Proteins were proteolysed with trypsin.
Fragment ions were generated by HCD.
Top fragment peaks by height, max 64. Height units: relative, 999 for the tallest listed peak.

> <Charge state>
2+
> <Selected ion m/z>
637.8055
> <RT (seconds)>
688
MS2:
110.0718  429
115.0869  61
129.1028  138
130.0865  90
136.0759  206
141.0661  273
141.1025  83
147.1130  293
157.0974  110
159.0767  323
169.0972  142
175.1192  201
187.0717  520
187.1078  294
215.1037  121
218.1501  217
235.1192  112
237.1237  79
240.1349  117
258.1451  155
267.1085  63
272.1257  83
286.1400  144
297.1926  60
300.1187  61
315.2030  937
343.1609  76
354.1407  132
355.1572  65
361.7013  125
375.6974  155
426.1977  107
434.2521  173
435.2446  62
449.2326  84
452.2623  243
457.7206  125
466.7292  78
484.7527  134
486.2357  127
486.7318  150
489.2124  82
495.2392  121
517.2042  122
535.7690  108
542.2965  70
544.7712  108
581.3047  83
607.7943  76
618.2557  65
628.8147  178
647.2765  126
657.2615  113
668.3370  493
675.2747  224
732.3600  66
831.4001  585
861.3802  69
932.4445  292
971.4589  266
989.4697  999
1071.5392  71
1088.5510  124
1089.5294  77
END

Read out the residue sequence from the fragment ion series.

Precursor neutral mass is 1273.596 Da (m/z 637.8055, charge state 2+).

Start at 19.018 (water plus a proton) and follow the y series from the C-terminus:
y1 147.1130: +128.0952 = K
y2 218.1501: +71.0371 = A
y3 315.2030: +97.0529 = P
y4 452.2623: +137.0593 = H
y5 581.3047: +129.0424 = E
y6 668.3370: +87.0323 = S
y7 831.4001: +163.0631 = Y
y8 932.4445: +101.0444 = T
y9 989.4697: +57.0252 = G
Taking the last y ion from MH+ leaves 285.13 = possibly E + R, or V + W (order not shown)

b fragments, read from the N-terminus, starting with one proton (1.007):
b ion 187.0717: +186.0644 = possibly W, or A + D, or E + G (order not shown)
b ion 286.1400: +99.0683 = V
b ion 343.1609: +57.0209 = G

Result: {186.0644}VGTYSEHPAK, incomplete where a mass is shown.

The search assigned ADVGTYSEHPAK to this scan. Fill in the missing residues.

186.0644: AD, 186.064 by calculation
Whole peptide: calculated 1273.594 Da, measured 1273.596.

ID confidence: confident
Peak identities:
- 147.1130: y(1) +K
- 218.1501: y(2) +A
- 315.2030: y(3) +P
- 452.2623: y(4) +H
- 581.3047: y(5) +E
- 668.3370: y(6) +S
- 831.4001: y(7) +Y
- 932.4445: y(8) +T
- 466.7292: y(8)^2
- 989.4697: y(9) +G
- 495.2392: y(9)^2
- 544.7712: y(10)^2 +V
- 187.0717: b(2) +AD
- 286.1400: b(3) +V
- 343.1609: b(4) +G
- 129.1028: y(1)-H2O
- 130.0865: y(1)-NH3
- 297.1926: y(3)-H2O
- 434.2521: y(4)-H2O
- 457.7206: y(8)-H2O^2
- 971.4589: y(9)-H2O
- 486.2357: y(9)-H2O^2
- 535.7690: y(10)-H2O^2
- 426.1977: b(5)-H2O
- 159.0767: a(2)
- 258.1451: a(3)
- 141.1025: PA-CO internal
- 157.0974: VG internal
- 169.0972: PA internal
- 187.1078: DV-CO internal
- 215.1037: DV internal
- 235.1192: HP internal
- 267.1085: EH internal
- 272.1257: DVG internal
- 354.1407: SEH internal
- 517.2042: YSEH internal
- 110.0718: H immonium
- 136.0759: Y immonium